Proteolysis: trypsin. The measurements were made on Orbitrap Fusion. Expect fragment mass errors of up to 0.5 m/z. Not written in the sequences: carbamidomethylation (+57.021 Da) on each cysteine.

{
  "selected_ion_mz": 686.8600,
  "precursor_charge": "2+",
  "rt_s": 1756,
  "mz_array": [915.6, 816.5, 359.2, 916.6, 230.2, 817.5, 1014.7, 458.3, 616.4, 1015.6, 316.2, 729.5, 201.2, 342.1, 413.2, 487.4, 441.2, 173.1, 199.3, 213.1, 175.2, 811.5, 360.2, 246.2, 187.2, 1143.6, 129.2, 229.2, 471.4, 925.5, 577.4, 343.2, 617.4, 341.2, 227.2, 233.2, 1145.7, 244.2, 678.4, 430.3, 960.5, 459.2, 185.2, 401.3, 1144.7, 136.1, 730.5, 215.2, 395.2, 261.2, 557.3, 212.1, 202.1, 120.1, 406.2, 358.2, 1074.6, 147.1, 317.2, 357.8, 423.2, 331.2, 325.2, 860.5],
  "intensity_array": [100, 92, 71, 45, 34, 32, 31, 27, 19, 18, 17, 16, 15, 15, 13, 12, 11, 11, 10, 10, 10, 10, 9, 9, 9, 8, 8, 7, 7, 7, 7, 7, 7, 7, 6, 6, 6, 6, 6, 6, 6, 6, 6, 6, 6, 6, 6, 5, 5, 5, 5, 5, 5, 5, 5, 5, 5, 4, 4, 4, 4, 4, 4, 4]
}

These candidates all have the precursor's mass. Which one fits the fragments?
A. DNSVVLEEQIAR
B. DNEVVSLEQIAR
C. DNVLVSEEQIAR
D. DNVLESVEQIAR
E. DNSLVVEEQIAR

Answer B: DNEVVSLEQIAR. Ion matches (b and y): 9 for A, 13 for B, 8 for C, 10 for D and 10 for E.

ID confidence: 0.99
Peak identities:
175.2,y1
246.2,y2
487.4,y4
616.4,y5
729.5,y6
816.5,y7
915.6,y8
1014.7,y9
1143.6,y10
230.2,b2
359.2,b3
458.3,b4
557.3,b5
229.2,y2-NH3
212.1,b2-H2O
213.1,b2-NH3
341.2,b3-H2O
342.1,b3-NH3
441.2,b4-NH3
331.2,a3
430.3,a4
360.2,b3 isotope
459.2,b4 isotope
617.4,y5 isotope
730.5,y6 isotope
817.5,y7 isotope
916.6,y8 isotope
1015.6,y9 isotope
1144.7,y10 isotope